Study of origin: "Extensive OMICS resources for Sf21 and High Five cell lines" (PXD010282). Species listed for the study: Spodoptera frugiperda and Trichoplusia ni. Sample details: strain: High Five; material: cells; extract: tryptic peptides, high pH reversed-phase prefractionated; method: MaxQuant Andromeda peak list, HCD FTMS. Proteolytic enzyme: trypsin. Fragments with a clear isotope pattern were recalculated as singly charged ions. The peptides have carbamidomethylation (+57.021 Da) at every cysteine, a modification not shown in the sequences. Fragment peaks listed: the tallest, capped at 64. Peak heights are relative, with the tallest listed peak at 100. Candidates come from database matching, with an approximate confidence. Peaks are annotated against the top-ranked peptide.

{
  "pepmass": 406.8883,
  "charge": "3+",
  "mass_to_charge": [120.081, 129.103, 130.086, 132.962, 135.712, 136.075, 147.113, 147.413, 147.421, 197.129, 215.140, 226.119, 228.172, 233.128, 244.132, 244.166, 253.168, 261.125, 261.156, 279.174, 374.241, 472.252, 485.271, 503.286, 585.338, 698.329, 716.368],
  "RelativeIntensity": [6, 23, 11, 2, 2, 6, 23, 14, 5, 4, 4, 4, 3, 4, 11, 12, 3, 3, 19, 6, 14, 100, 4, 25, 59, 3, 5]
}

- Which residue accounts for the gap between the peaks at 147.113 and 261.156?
  Subtraction gives 114.043, which matches the residue mass of asparagine (N) (114.043).

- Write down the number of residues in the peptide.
  10 residues.

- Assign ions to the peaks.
  147.11 is y1 +K, 261.16 is y2 +N, 374.24 is y3 +L, 503.29 is y4 +E, 472.25 is b4, 585.34 is b5 +L, 716.37 is b6 +M, 129.10 is y1-H2O, 130.09 is y1-NH3, 244.13 is y2-NH3, 485.27 is y4-H2O, 253.17 is b2-NH3

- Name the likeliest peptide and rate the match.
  {"LRSDLMELNK": 0.99}